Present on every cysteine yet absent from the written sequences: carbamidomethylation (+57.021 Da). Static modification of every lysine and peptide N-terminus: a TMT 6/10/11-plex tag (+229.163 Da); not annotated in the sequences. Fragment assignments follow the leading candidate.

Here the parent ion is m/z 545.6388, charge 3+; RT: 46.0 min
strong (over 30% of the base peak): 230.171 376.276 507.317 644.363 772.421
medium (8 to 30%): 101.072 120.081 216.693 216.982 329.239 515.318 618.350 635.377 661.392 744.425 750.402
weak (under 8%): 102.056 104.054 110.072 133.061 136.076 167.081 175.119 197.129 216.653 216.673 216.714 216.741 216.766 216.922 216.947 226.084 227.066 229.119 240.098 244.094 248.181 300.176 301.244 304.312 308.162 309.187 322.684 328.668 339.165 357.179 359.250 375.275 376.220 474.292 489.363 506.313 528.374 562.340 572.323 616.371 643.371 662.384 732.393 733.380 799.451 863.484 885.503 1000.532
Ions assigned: 101.072 -> imm(Q), 102.056 -> imm(E), 104.054 -> imm(M), 229.119 -> int ID, 230.171 -> cleaved tag, 244.094 -> int DQ, 301.244 -> a1+, 329.239 -> b1+, 357.179 -> int QID, 359.250 -> y1-NH3+, 376.276 -> y1+, 507.317 -> y2+, 515.318 -> b2+, 616.371 -> a3+, 618.350 -> y3-NH3+, 635.377 -> y3+, 644.363 -> b3+, 732.393 -> y4-H2O+, 733.380 -> y4-NH3+, 744.425 -> a4+, 750.402 -> y4+, 772.421 -> b4+, 863.484 -> y5+, 885.503 -> b5+, 1000.532 -> b6+
Putative IDs:
- VWEQIDQMK 0.99
Mods: only the fixed ones; Precursor error: +2.6 ppm; Precursor neutral mass: 1633.895 Da

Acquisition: The sample material stems from Rattus norvegicus. Conditions of this sample: material: adenohypophysis; multiplexed conditions: negative control and GnRH (gonadorelin) treated. The digestion used trypsin. MS instrument: Q Exactive HF | fragmentation: HCD.